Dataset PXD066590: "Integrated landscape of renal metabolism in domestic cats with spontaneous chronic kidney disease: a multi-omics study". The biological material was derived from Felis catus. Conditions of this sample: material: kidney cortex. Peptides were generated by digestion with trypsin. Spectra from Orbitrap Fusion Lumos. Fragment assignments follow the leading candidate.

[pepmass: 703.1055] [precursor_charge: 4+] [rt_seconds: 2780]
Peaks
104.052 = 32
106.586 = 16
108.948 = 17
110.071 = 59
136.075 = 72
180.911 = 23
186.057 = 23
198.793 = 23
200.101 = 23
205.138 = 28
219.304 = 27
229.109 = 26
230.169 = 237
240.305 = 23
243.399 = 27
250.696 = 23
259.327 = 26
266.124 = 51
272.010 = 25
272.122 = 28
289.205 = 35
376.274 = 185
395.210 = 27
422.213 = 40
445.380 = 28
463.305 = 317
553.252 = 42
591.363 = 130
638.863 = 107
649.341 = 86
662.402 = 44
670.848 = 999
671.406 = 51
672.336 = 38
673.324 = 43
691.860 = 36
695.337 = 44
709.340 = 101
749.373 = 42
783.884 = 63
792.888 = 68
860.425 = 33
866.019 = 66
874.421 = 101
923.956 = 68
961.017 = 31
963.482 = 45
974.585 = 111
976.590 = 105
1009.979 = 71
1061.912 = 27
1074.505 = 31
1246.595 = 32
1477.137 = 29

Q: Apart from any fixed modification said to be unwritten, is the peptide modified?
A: Modified: yes (a TMT 6/10/11-plex tag on K11 and a TMT 6/10/11-plex tag on K22).

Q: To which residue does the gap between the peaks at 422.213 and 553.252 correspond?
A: The step is 131.039; methionine (M) has residue mass 131.040 and matches it.

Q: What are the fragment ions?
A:
104.05 M immonium
110.07 H immonium
136.08 Y immonium
230.17 whole tag
266.12 b2
272.12 int. VGD
376.27 y1
422.21 b4
463.31 y2
553.25 b5
591.36 y3
662.40 y4
691.86 b11²⁺
709.34 b7
749.37 b12²⁺
783.88 b13-H2O²⁺
792.89 b13²⁺
874.42 b14²⁺
923.96 b15²⁺
963.48 y7
1009.98 b17²⁺
1074.51 b18²⁺

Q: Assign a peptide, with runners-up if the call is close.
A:
- HQGVMVGMGQK(tmt)DSYVGDEAQSK(tmt) (99%)

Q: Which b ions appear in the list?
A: b2, b4, b5, b7, b11, b12, b13, b14, b15, b17 and b18.

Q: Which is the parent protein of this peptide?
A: Actin alpha cardiac muscle 1 (ACTC1, A0ABI7ZQP5), residues 281 to 302 (not unique: other genes encoding it, 4).